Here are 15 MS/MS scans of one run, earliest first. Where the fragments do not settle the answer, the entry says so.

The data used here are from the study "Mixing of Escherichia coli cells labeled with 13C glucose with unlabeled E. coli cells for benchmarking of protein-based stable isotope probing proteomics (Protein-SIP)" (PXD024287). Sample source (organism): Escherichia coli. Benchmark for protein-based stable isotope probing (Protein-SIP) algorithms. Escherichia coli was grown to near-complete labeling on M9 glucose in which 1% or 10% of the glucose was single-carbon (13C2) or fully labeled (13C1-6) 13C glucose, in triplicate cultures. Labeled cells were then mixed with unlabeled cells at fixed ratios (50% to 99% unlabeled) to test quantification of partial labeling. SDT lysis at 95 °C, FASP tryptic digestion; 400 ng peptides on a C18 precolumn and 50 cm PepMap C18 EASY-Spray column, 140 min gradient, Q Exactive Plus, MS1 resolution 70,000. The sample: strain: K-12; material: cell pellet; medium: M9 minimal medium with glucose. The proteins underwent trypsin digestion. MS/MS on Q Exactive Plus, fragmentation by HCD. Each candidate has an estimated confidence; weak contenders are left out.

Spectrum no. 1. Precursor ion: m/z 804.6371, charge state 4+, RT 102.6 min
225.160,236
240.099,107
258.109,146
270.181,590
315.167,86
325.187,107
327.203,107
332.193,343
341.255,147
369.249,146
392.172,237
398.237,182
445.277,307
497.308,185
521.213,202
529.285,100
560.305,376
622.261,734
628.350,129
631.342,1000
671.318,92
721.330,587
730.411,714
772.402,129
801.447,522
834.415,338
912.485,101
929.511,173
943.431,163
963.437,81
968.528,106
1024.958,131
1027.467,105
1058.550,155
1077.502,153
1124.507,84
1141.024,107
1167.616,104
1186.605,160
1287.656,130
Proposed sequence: VAVVGAMSGPVAQYGDQEFTGAEQAVADINAK + a sodium ion in place of a proton (+21.982 Da) (site open) (confidence 90%)
Observed mass: 3214.519 Da
Peak assignments: [(240.10, "internal-EQ-H2O"), (258.11, "internal-EQ"), (270.18, "b3"), (315.17, "y3-NH3"), (325.19, "internal-GPVA"), (327.20, "internal-AVVG"), (332.19, "y3"), (341.26, "a4"), (369.25, "b4"), (445.28, "y4"), (497.31, "b6"), (560.31, "y5"), (628.35, "b7"), (631.34, "y6"), (730.41, "y7"), (772.40, "b9"), (801.45, "y8"), (912.49, "y9-NH3"), (929.51, "y9"), (943.43, "y18 2+"), (968.53, "b11"), (1024.96, "y19 2+"), (1058.55, "y10"), (1124.51, "y21 2+"), (1167.62, "b13"), (1186.61, "y12"), (1287.66, "y13")]

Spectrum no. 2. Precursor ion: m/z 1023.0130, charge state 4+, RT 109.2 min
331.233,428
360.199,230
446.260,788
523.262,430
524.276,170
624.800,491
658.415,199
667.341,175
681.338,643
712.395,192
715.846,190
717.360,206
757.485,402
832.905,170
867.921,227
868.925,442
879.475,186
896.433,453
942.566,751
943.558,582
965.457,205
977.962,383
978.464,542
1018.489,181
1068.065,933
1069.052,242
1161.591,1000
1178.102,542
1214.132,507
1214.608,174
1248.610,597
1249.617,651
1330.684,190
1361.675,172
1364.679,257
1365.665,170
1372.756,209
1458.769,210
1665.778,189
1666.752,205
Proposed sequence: ISEETHHALTELSTNAGYPITETLSGSGDLGQVLVDAIK with a sodium ion in place of a proton (+21.982 Da) (unlocalised) (confidence 40%)
Observed mass: 4088.023 Da
Peak assignments: [(331.23, "y3"), (446.26, "y4"), (624.80, "b11 2+"), (658.42, "y6"), (681.34, "b12 2+"), (715.85, "b13-H2O 2+"), (757.49, "y7"), (867.92, "b16 2+"), (896.43, "b17 2+"), (942.57, "y9"), (977.96, "b18 2+"), (978.46, "b18 2+ isotope"), (1018.49, "b9"), (1068.07, "y21 2+"), (1178.10, "y23 2+"), (1248.61, "b11"), (1249.62, "b11 isotope"), (1361.68, "b12"), (1364.68, "y27 2+"), (1458.77, "y15"), (1666.75, "b32 2+")]

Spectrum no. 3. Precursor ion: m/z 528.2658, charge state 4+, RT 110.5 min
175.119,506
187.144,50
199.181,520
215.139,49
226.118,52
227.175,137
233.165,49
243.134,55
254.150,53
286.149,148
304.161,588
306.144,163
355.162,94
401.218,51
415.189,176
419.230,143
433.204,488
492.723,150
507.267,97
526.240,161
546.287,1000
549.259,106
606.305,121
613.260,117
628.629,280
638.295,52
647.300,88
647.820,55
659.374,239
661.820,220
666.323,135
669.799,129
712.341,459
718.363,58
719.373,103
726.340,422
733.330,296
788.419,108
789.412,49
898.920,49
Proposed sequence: ILSAFIGDEIPQEILEER plus a calcium ion in place of two protons (+37.947 Da), site not determined (confidence 90%)
Observed mass: 2109.034 Da
Peak assignments: [(175.12, "y1"), (199.18, "a2"), (215.14, "internal-EI-CO"), (226.12, "internal-PQ"), (227.18, "b2"), (243.13, "internal-EI"), (286.15, "y2-H2O"), (304.16, "y2"), (306.14, "internal-SAF"), (355.16, "internal-PQE"), (419.23, "internal-LSAF"), (433.20, "y3"), (507.27, "y8 2+"), (546.29, "y4"), (659.37, "y5"), (733.33, "y12 2+"), (788.42, "y6"), (898.92, "y15 2+")]

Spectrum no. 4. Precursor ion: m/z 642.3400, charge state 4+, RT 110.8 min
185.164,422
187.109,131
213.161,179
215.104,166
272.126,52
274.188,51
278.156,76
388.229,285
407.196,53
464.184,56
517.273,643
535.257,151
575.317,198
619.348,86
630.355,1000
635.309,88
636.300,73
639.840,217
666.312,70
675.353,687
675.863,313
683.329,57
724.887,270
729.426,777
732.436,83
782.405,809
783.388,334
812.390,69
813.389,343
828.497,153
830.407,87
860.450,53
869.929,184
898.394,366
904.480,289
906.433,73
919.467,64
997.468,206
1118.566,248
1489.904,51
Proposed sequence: LVKDYLDGVDVAEGELVVLENVR plus a sodium ion in place of a proton (+21.982 Da), site not determined (confidence 90%)
Observed mass: 2565.331 Da
Peak assignments: [(185.16, "a2"), (187.11, "internal-VD-CO"), (213.16, "b2"), (215.10, "internal-VD"), (272.13, "internal-DGV"), (274.19, "y2"), (388.23, "y3"), (407.20, "internal-KDY"), (517.27, "y4"), (575.32, "y10 2+"), (619.35, "b5"), (630.36, "y5"), (639.84, "y11 2+"), (675.35, "y12 2+"), (724.89, "y13 2+"), (729.43, "y6"), (732.44, "b6"), (782.41, "y14 2+"), (813.39, "b15 2+"), (828.50, "y7"), (860.45, "y16 2+"), (869.93, "b16 2+"), (904.48, "b8"), (919.47, "b17 2+"), (1118.57, "b10")]

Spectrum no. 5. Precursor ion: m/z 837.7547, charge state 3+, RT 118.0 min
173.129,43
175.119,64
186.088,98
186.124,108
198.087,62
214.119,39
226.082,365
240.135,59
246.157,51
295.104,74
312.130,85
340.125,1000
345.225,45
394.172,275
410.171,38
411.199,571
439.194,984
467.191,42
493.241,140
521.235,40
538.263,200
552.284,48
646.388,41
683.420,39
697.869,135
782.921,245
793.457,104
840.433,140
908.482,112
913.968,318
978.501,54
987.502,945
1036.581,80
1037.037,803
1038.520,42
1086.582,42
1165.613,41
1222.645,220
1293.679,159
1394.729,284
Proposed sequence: GN[Ammonia-loss]ANVVFFDGITAGEKDFSTLVAR (confidence 70%)
Observed mass: 2510.242 Da
Peak assignments: [(175.12, "y1"), (186.09, "internal-AN"), (186.12, "internal-NV-CO"), (198.09, "a3"), (214.12, "internal-NV"), (226.08, "b3"), (246.16, "y2"), (312.13, "a4"), (340.13, "b4"), (345.23, "y3"), (410.17, "internal-FFD"), (411.20, "a5"), (439.19, "b5"), (467.19, "internal-FFDG"), (521.24, "b6-NH3"), (538.26, "b6"), (646.39, "y6"), (697.87, "y13 2+"), (782.92, "y15 2+"), (793.46, "y7"), (840.43, "y16 2+"), (908.48, "y8"), (913.97, "y17 2+"), (978.50, "y18-H2O 2+"), (987.50, "y18 2+"), (1036.58, "y9"), (1037.04, "y19 2+"), (1165.61, "y10"), (1222.65, "y11"), (1293.68, "y12"), (1394.73, "y13")]

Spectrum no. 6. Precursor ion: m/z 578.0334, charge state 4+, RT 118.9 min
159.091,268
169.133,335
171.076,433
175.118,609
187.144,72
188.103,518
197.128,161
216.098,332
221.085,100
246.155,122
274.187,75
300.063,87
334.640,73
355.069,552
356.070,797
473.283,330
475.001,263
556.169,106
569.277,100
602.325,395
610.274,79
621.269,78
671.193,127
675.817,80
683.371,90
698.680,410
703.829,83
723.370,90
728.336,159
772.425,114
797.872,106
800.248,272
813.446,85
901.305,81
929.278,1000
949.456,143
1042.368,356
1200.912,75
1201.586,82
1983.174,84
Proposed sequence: NTPVSELITLGENMGLENLAR plus a calcium ion in place of two protons (+37.947 Da), site not determined (confidence 40%)
Observed mass: 2308.104 Da
Peak assignments: [(175.12, "y1"), (188.10, "a2"), (216.10, "b2"), (246.16, "y2"), (473.28, "y4"), (602.33, "y5"), (610.27, "b6-H2O"), (621.27, "y11 2+"), (723.37, "b7-H2O"), (728.34, "y13 2+"), (772.43, "y7"), (949.46, "y17 2+")]

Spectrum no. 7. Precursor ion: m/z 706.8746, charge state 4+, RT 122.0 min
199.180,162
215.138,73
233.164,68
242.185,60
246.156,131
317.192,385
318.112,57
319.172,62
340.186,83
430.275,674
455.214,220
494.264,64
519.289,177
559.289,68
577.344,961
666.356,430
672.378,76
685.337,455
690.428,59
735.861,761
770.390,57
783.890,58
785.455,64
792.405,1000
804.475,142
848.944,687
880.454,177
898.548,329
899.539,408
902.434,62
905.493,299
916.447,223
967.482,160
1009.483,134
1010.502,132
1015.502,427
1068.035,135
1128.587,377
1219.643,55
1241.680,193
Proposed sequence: LKDMALEDVLIITGELDENLFLAAR, carrying a sodium ion in place of a proton (+21.982 Da) at an undetermined site (confidence 90%)
Observed mass: 2823.469 Da
Peak assignments: [(215.14, "internal-IT"), (242.19, "b2"), (246.16, "y2"), (317.19, "y3"), (318.11, "internal-DMA"), (340.19, "b3-NH3"), (430.28, "y4"), (559.29, "b5"), (577.34, "y5"), (672.38, "b6"), (685.34, "y12 2+"), (690.43, "y6"), (735.86, "y13 2+"), (783.89, "y14-NH3 2+"), (792.41, "y14 2+"), (804.48, "y7"), (848.94, "y15 2+"), (880.45, "b16-NH3 2+"), (905.49, "y16 2+"), (916.45, "b8"), (1015.50, "b9"), (1068.04, "b19 2+"), (1128.59, "b10"), (1241.68, "b11")]

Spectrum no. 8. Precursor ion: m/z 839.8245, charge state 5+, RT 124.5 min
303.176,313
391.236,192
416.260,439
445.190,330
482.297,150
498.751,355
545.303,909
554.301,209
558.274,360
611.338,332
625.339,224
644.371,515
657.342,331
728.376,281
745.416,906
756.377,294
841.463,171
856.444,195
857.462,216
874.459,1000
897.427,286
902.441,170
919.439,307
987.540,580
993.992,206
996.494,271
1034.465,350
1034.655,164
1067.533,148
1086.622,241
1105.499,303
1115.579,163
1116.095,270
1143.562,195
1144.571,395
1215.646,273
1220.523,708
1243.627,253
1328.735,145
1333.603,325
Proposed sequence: FVPLSALEGDNVASQSESMPWYSGPTLLEVLETVEIQR isolated at M+3 (confidence 90%)
Modified residues: none
Calculated mass: 4191.0722 Da
Backbone bonds with an ion: 13 of 37
Observed mass: 4194.086 Da (M+3 peak)
Peak assignments: [(303.18, "y2"), (416.26, "y3"), (482.30, "internal-PLSAL"), (545.30, "y4"), (611.34, "internal-PLSALE"), (644.37, "y5"), (745.42, "y6"), (856.44, "y7-H2O"), (857.46, "b8"), (874.46, "y7"), (987.54, "y8"), (1086.62, "y9"), (1115.58, "y19 2+"), (1143.56, "b11"), (1144.57, "b11 isotope"), (1215.65, "y10"), (1328.74, "y11")]

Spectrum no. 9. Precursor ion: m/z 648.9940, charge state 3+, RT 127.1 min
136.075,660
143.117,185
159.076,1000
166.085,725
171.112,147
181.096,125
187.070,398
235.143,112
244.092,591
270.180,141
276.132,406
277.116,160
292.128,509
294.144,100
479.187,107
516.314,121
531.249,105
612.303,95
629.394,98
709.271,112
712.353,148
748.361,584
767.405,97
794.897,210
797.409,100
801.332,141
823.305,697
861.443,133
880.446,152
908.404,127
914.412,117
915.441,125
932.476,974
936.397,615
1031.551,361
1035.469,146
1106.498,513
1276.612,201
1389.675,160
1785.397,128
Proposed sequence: DAGINTDNIVALGLVYQF plus a sodium ion in place of a proton (+21.982 Da), site not determined (confidence 90%)
Observed mass: 1943.960 Da
Peak assignments: [(136.08, "imm. Y"), (143.12, "internal-GI-CO"), (159.08, "a2"), (166.09, "y1"), (171.11, "internal-GI"), (187.07, "b2"), (244.09, "b3"), (270.18, "internal-GLV"), (276.13, "y2-H2O"), (277.12, "y2-NH3"), (292.13, "internal-YQ"), (294.14, "y2"), (709.27, "b7"), (823.31, "b8"), (908.40, "a9"), (936.40, "b9"), (1035.47, "b10"), (1106.50, "b11"), (1276.61, "b13"), (1389.68, "b14")]

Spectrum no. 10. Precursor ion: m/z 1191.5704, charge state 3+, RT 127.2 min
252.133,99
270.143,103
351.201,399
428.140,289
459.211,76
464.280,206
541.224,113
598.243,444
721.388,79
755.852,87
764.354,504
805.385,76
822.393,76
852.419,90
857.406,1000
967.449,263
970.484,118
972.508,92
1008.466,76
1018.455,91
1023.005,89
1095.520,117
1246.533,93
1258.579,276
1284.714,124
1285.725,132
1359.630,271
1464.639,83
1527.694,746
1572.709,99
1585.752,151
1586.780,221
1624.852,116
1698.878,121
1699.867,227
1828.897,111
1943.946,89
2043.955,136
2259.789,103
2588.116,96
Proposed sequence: LDYETLMAALLHDVIEDTPATYQDMEQLFGK isolated at M+2 (confidence 90%)
Modified residues: none
Calculated mass: 3569.6946 Da
Backbone bonds with an ion: 12 of 30
Observed mass: 3571.689 Da (M+2 peak)
Peak assignments: [(252.13, "internal-TPA-H2O"), (270.14, "internal-TPA"), (351.20, "y3"), (464.28, "y4"), (721.39, "y6"), (755.85, "y13-NH3 2+"), (764.35, "y13 2+"), (852.42, "y7"), (967.45, "y8"), (1008.47, "b9"), (1095.52, "y9"), (1258.58, "y10"), (1359.63, "y11"), (1527.69, "y13"), (1585.75, "b14"), (1698.88, "b15"), (2043.96, "b18")]

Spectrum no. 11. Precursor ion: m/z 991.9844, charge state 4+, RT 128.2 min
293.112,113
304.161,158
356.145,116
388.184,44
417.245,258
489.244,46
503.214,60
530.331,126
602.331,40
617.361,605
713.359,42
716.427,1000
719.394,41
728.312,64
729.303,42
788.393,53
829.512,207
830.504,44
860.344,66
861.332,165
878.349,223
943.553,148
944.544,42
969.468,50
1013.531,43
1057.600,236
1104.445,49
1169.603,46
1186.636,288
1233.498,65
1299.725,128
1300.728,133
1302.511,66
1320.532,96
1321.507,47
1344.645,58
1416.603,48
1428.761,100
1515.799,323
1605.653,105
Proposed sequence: EYLDENNPEESIGDLQFNLNISEIENNIVSLLER isolated at M+2 (confidence 90%)
Modified residues: none
Calculated mass: 3961.9069 Da
Backbone bonds with an ion: 18 of 33
Observed mass: 3963.908 Da (M+2 peak)
Peak assignments: [(293.11, "b2"), (304.16, "y2"), (356.15, "internal-PEE"), (388.18, "b3-H2O"), (417.25, "y3"), (489.24, "internal-FNLN"), (503.21, "b4-H2O"), (530.33, "y4"), (617.36, "y5"), (716.43, "y6"), (829.51, "y7"), (860.34, "b7-H2O"), (861.33, "b7-NH3"), (878.35, "b7"), (943.55, "y8"), (1057.60, "y9"), (1104.45, "b9"), (1169.60, "y10-NH3"), (1186.64, "y10"), (1233.50, "b10"), (1299.73, "y11"), (1300.73, "y11 isotope"), (1302.51, "b11-H2O"), (1320.53, "b11"), (1428.76, "y12"), (1515.80, "y13"), (1605.65, "b14")]

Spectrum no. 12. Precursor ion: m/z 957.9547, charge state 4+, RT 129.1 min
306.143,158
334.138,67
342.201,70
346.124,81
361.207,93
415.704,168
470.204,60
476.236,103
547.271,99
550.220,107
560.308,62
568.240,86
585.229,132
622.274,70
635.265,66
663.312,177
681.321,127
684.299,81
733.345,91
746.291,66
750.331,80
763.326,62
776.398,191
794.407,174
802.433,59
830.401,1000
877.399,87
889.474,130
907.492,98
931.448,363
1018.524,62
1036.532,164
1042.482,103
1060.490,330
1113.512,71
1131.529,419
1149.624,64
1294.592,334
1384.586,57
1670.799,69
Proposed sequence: SFAFDLLLELYDNELQYTDELYAETPWADDVK isolated at M+2 (confidence 98%)
Modified residues: none
Calculated mass: 3825.7825 Da
Backbone bonds with an ion: 17 of 31
Observed mass: 3827.790 Da (M+2 peak)
Peak assignments: [(306.14, "b3"), (334.14, "internal-AFD"), (342.20, "internal-DLL"), (346.12, "internal-TDE"), (361.21, "y3"), (415.70, "y7 2+"), (470.20, "internal-PWAD"), (476.24, "y4"), (547.27, "y5"), (550.22, "b5-H2O"), (568.24, "b5"), (585.23, "internal-PWADD"), (663.31, "b6-H2O"), (681.32, "b6"), (684.30, "internal-PWADDV"), (733.35, "y6"), (776.40, "b7-H2O"), (794.41, "b7"), (830.40, "y7"), (889.47, "b8-H2O"), (907.49, "b8"), (931.45, "y8"), (1018.52, "b9-H2O"), (1036.53, "b9"), (1042.48, "y9-H2O"), (1060.49, "y9"), (1113.51, "y10-H2O"), (1131.53, "y10"), (1149.62, "b10"), (1294.59, "y11"), (1670.80, "b14")]

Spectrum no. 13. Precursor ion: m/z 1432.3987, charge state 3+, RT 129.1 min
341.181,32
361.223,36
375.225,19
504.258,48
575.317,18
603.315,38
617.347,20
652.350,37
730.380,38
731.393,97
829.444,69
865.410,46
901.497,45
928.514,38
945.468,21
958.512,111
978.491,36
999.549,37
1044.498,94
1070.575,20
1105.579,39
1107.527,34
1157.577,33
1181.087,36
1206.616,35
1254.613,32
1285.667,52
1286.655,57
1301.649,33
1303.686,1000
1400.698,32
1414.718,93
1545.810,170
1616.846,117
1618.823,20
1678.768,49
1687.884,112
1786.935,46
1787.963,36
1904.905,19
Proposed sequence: FAGIDVFDIEVDELDPDKFIEVVAALEPTFGGINLEDIK isolated at M+2 (confidence 90%)
Modified residues: none
Calculated mass: 4292.1668 Da
Backbone bonds with an ion: 18 of 38
Observed mass: 4294.174 Da (M+2 peak)
Peak assignments: [(341.18, "internal-PDK"), (375.23, "y3"), (504.26, "y4"), (575.32, "a6"), (603.32, "b6"), (617.35, "y5"), (652.35, "y12 2+"), (731.39, "y6"), (865.41, "b8"), (901.50, "y8"), (958.51, "y9"), (978.49, "b9"), (1105.58, "y10"), (1107.53, "b10"), (1206.62, "b11"), (1285.67, "y12-H2O"), (1286.66, "y12-NH3"), (1303.69, "y12"), (1414.72, "y13-H2O"), (1545.81, "y14"), (1616.85, "y15"), (1678.77, "b15"), (1687.88, "y16"), (1786.94, "y17")]

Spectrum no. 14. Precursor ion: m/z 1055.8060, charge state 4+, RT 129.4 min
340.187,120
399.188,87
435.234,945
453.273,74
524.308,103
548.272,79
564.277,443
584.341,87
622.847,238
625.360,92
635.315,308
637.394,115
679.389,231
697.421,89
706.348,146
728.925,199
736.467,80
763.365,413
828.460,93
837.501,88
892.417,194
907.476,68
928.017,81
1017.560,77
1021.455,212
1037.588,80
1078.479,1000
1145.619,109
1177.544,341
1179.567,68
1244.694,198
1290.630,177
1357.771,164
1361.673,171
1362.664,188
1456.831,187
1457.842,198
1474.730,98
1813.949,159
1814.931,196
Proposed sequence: ATDLFLKDIQVLVSELSMVEATPELLALVGEEGAAEPYR isolated at M+3 (confidence 99%)
Modified residues: none
Calculated mass: 4216.1865 Da
Backbone bonds with an ion: 18 of 38
Observed mass: 4219.195 Da (M+3 peak)
Peak assignments: [(340.19, "internal-PEL"), (399.19, "internal-EATP"), (435.23, "y3"), (453.27, "internal-PELL"), (524.31, "internal-PELLA"), (548.27, "b5"), (564.28, "y4"), (622.85, "b11 2+"), (635.32, "y5"), (637.39, "internal-PELLAL"), (679.39, "b12 2+"), (706.35, "y6"), (728.93, "b13 2+"), (763.37, "y7"), (892.42, "y8"), (907.48, "y17 2+"), (928.02, "b17-H2O 2+"), (1017.56, "b9"), (1021.46, "y9"), (1078.48, "y10"), (1145.62, "b10"), (1177.54, "y11"), (1244.69, "b11"), (1290.63, "y12"), (1357.77, "b12"), (1361.67, "y13"), (1456.83, "b13"), (1457.84, "b13 isotope"), (1813.95, "y17")]

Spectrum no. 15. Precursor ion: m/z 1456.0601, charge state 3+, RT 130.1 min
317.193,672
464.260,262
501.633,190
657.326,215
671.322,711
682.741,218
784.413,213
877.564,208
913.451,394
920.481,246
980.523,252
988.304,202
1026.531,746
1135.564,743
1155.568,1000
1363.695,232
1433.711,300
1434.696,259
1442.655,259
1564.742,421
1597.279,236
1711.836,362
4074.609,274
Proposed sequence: ELELADIEIEPVLPAEFNAEGDVAAFM[Oxidation]ANLSQLDDLFAAR isolated at M+3 (confidence 40%) or ELELADIEIEPVLPAEFNAEGDVAAFM[Oxidation]AN[Deamidated]LSQLDDLFAAR isolated at M+2 (confidence 40%)
Observed mass: 4365.158 Da (M+3 peak)
Peak assignments, assuming the first: [(317.19, "y3"), (464.26, "y4"), (671.32, "b6"), (784.41, "b7"), (913.45, "b8"), (920.48, "y8"), (1026.53, "b9"), (1135.56, "y10"), (1155.57, "b10"), (1433.71, "y13")]